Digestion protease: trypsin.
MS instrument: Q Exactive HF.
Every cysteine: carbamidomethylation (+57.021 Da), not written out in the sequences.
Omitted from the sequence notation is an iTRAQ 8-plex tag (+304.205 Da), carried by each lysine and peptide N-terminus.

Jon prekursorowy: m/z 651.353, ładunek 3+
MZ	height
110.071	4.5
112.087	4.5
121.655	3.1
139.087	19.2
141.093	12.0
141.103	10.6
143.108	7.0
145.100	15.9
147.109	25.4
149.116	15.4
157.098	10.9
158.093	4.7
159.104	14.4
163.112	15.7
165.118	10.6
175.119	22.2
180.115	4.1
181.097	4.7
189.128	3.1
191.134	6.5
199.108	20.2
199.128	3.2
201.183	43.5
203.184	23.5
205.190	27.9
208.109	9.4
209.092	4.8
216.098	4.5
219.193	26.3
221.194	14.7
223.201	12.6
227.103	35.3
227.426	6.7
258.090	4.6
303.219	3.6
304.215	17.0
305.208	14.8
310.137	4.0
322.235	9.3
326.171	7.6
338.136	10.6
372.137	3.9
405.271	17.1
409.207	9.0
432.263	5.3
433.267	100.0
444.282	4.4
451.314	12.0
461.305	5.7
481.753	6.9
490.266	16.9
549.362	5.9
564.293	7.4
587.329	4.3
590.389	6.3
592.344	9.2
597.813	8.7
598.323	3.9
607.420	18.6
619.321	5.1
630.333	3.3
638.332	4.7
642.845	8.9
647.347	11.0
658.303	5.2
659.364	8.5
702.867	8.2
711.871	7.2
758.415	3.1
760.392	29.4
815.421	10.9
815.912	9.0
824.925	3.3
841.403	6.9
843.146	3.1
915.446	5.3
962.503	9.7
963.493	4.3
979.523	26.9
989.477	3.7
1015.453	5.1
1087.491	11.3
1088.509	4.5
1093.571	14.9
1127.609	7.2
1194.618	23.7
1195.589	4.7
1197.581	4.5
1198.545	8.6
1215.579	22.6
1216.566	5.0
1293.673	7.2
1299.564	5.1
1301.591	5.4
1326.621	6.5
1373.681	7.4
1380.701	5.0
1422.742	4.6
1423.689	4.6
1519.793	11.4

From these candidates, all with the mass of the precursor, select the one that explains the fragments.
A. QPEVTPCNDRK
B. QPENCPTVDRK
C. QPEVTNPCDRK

Answer: C

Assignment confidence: almost certain, 99%
Fragment assignments:
m/z 433.267: b1
m/z 760.392: y10++
m/z 979.523: y5
m/z 1194.618: y7
m/z 607.420: y2
m/z 405.271: a1
m/z 304.215: y2++
m/z 490.266: y5++
m/z 1093.571: y6
m/z 451.314: y1
m/z 1519.793: y10
m/z 647.347: y8++
m/z 962.503: y5-NH3
m/z 597.813: y7++
m/z 659.364: b3
m/z 702.867: y9-H2O++
m/z 326.171: internal PEV
m/z 1293.673: y8
m/z 711.871: y9++
m/z 481.753: y5-NH3++
m/z 590.389: y2-NH3
m/z 638.332: y8-H2O++
m/z 1422.742: y9
m/z 112.087: immonium R-NH3